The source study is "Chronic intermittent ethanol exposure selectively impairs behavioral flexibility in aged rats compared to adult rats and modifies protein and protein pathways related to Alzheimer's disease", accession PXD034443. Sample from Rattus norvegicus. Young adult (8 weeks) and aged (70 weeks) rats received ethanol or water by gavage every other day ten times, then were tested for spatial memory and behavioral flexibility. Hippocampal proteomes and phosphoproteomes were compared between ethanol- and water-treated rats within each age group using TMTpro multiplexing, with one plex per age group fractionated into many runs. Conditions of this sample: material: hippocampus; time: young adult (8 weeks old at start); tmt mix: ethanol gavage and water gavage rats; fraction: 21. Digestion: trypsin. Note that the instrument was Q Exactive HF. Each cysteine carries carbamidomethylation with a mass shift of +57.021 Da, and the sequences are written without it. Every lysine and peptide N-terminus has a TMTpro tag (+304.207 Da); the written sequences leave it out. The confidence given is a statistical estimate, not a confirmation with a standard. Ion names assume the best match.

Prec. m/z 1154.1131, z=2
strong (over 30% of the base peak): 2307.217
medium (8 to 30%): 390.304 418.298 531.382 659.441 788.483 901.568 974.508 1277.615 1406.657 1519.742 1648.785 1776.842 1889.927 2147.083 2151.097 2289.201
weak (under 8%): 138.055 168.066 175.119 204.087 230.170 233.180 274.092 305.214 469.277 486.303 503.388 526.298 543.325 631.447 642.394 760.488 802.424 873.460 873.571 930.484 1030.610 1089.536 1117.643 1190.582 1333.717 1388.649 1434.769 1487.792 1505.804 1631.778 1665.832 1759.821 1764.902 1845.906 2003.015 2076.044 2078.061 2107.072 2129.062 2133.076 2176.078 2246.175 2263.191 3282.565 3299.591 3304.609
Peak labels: 175.12 [y(1) +R], 486.30 [y(4) +PTL], 543.33 [y(5) +G], 642.39 [y(6) +V], 802.42 [y(7) +C], 873.46 [y(8) +A], 974.51 [y(9) +T], 1089.54 [y(10) +D], 1190.58 [y(11) +T], 1277.62 [y(12) +S], 1406.66 [y(13) +E], 1519.74 [y(14) +I], 1648.79 [y(15) +E], 1776.84 [y(16) +Q], 1889.93 [y(17) +L], 418.30 [b(1) +I], 531.38 [b(2) +L], 659.44 [b(3) +Q], 788.48 [b(4) +E], 901.57 [b(5) +I], 1030.61 [b(6) +E], 1117.64 [b(7) +S], 1333.72 [b(9) +TD], 1434.77 [b(10) +T], 1505.80 [b(11) +A], 1665.83 [b(12) +C], 1764.90 [b(13) +V], 469.28 [y(4)-NH3], 526.30 [y(5)-NH3], 1388.65 [y(13)-H2O], 1759.82 [y(16)-NH3], 1487.79 [b(11)-H2O], 390.30 [a(1)], 503.39 [a(2)], 631.45 [a(3)], 760.49 [a(4)], 873.57 [a(5)], 2307.22 [parent], 305.21 [tag ion]
Possible identities:
- ILQEIESTDTACVGPTLR (prob. 99%)
Formula: C92[13C]7H168N24[15N]2O34S
Precursor error: +0.2 ppm
Share of listed intensity explained: 78%
Bond coverage: 15 of 17
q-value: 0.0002
Source protein: Exocyst complex component 6 (Exoc6, O54923)
Residues: 17-34
Stretches of unproven order: P15-L17